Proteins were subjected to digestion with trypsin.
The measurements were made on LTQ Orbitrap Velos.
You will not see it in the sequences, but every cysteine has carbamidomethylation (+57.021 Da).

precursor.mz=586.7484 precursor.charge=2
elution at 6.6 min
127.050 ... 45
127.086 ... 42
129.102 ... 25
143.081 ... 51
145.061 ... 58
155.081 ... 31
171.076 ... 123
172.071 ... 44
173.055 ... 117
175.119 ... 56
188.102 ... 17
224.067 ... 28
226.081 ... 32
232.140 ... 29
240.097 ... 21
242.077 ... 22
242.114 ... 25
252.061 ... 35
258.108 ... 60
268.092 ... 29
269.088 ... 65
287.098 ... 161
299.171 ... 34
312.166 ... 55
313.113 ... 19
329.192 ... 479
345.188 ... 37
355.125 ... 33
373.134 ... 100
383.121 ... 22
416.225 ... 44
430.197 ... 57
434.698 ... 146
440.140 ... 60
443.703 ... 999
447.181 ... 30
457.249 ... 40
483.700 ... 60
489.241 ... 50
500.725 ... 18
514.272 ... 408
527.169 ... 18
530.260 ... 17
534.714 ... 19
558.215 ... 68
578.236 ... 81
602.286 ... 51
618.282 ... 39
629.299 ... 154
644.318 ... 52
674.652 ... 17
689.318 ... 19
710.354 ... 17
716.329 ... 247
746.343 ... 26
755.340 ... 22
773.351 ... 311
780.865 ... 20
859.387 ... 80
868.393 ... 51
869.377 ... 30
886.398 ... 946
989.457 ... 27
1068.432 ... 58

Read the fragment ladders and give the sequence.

Neutral mass 1171.482 Da (precursor m/z 586.7484, 2+).

y-ion series, C-terminus onward, starting at 19.018 (water plus a proton):
y1 175.119: +156.101 = R
y2 232.140: +57.021 = G
y3 329.192: +97.052 = P
y4 457.249: +128.057 = Q
y5 514.272: +57.023 = G
y6 629.299: +115.027 = D
y7 716.329: +87.030 = S
y8 773.351: +57.022 = G
y9 886.398: +113.047 = P(+15.99)
From the last y ion to the intact peptide (MH+): 286.09 = unidentified residues

b ions, from the N-terminus, starting at a proton (1.007):
b2 173.055: +172.048 = maybe D + G; order not shown
b3 287.098: +114.043 = N

Together the steps give [172.048 Da]NP(+15.99)GSDGQPGR, with each open stretch written as its mass.

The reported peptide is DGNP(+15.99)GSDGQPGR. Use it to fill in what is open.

The gap of 172.048 is DG, calculated 172.048.
Its calculated mass is 1171.485 Da, and the precursor gives 1171.482.

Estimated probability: 90%
Marked peaks: 443.703 -> y9²⁺, 886.398 -> y9, 329.192 -> y3, 514.272 -> y5, 773.351 -> y8, 716.329 -> y7, 287.098 -> b3, 629.299 -> y6, 434.698 -> y9-H2O²⁺, 171.076 -> int(P(+15.99)G), 173.055 -> b2, 373.134 -> int(P(+15.99)GSD), 578.236 -> precursor-NH3²⁺, 558.215 -> int(P(+15.99)GSDGQ), 269.088 -> b3-H2O, 258.108 -> int(P(+15.99)GS), 440.140 -> b5-NH3, 145.061 -> a2, 175.119 -> y1, 312.166 -> y3-NH3, 143.081 -> int(P(+15.99)G-CO), 868.393 -> y9-H2O, 172.071 -> int(GN), 127.086 -> int(PG-CO), 457.249 -> y4, 155.081 -> int(PG), 869.377 -> y9-NH3, 232.140 -> y2, 383.121 -> b4-NH3, 755.340 -> y8-H2O, 240.097 -> int(P(+15.99)GS-H2O), 500.725 -> y10²⁺, 527.169 -> b6-NH3